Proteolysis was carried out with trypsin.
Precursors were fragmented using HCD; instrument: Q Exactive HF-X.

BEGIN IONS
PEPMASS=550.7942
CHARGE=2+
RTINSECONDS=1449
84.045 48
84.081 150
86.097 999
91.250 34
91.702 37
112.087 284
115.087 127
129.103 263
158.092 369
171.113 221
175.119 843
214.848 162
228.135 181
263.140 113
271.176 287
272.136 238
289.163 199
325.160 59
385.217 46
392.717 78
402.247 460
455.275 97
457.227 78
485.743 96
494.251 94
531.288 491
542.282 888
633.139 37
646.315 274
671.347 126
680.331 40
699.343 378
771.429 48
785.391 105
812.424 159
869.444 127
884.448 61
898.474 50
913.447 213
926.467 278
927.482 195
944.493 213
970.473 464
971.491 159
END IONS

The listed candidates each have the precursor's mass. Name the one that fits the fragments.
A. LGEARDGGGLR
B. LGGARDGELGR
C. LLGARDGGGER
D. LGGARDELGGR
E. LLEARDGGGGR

D. Looking at matched b and y ions, we get 6 for A, 9 for B, 3 for C, 13 for D and 6 for E.

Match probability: 99%
Assigned peaks:
84.045  immonium E-H2O
86.097  immonium L/I
112.087  immonium R-NH3
158.092  y1-NH3
171.113  b2
175.119  y1
228.135  b3
272.136  y3-NH3
289.163  y3
385.217  y4-NH3
402.247  y4
455.275  b5
457.227  y9-NH3++
485.743  y10-NH3++
494.251  y10++
531.288  y5
542.282  precursor-NH3++
646.315  y6
671.347  a7
699.343  b7
785.391  y7-NH3
812.424  b8
869.444  b9
898.474  a10
913.447  y9-NH3
926.467  b10
970.473  y10-NH3